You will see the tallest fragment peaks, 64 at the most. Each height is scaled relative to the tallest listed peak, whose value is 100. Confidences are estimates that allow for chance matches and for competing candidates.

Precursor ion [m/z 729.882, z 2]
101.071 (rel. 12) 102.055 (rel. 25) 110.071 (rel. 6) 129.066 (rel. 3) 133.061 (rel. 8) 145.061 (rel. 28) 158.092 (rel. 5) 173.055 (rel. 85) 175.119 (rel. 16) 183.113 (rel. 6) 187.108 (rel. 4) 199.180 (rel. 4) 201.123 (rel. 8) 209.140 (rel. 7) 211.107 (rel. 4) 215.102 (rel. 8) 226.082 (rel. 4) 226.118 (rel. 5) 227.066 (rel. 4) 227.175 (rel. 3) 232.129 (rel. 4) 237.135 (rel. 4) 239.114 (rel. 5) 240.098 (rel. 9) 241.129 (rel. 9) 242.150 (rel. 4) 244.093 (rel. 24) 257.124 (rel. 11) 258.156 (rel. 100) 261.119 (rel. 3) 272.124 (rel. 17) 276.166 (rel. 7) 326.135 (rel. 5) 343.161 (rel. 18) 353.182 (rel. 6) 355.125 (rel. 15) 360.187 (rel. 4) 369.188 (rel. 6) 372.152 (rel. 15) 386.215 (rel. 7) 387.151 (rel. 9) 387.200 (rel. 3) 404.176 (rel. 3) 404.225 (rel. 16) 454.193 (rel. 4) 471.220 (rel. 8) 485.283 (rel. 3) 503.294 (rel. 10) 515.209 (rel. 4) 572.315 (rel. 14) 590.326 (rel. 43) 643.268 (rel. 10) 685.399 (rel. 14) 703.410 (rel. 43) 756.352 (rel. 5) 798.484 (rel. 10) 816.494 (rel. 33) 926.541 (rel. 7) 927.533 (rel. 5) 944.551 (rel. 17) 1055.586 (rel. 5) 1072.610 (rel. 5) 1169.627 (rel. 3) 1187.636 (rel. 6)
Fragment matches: {"Imm-Q": 101.07, "Imm-E": 102.06, "a(1)": 145.06, "y(1)-NH3": 158.09, "b(1)": 173.06, "y(1)": 175.12, "int LS-H2O": 183.11, "int SV": 187.11, "int LL-CO": 199.18, "int LS": 201.12, "int VD": 215.10, "int LL": 227.18, "int QL": 242.15, "int DQ": 244.09, "int QQ": 257.12, "y(2)-H2O": 258.16, "b(2)": 272.12, "y(2)": 276.17, "int VDQ": 343.16, "int DQQ": 372.15, "y(3)-H2O": 386.22, "b(3)": 387.15, "y(3)-NH3": 387.20, "y(3)": 404.23, "int VDQQ": 471.22, "y(4)-H2O": 485.28, "y(4)": 503.29, "b(4)": 515.21, "y(5)-H2O": 572.32, "y(5)": 590.33, "b(5)": 643.27, "y(6)-H2O": 685.40, "y(6)": 703.41, "b(6)": 756.35, "y(7)-H2O": 798.48, "y(7)": 816.49, "y(8)-H2O": 926.54, "y(8)-NH3": 927.53, "y(8)": 944.55, "y(9)-NH3": 1055.59, "y(9)": 1072.61, "y(10)-H2O": 1169.63, "y(10)": 1187.64}
Proposed peptide: [+43.0058]-EVDQQLLSVQTR [high]
Modified residues: carbamylation on the N-terminus; Chemical formula: C60H103N19O23; Intensity explained: 85%; Bond coverage: 11 of 11; Protein: Tubulin beta-1 chain (TUBB1, Q9H4B7); Order not fixed by the main ion series: none

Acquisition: Sample origin: Homo sapiens. Sample details: clinical group: histologically normal; time: adult; material: platelets; extract: basic reversed-phase peptide fractionation; method: basic reversed-phase fractionation, LTQ Orbitrap Velos; fraction: 16. Enzyme used for proteolysis: trypsin. Fragmentation method: HCD.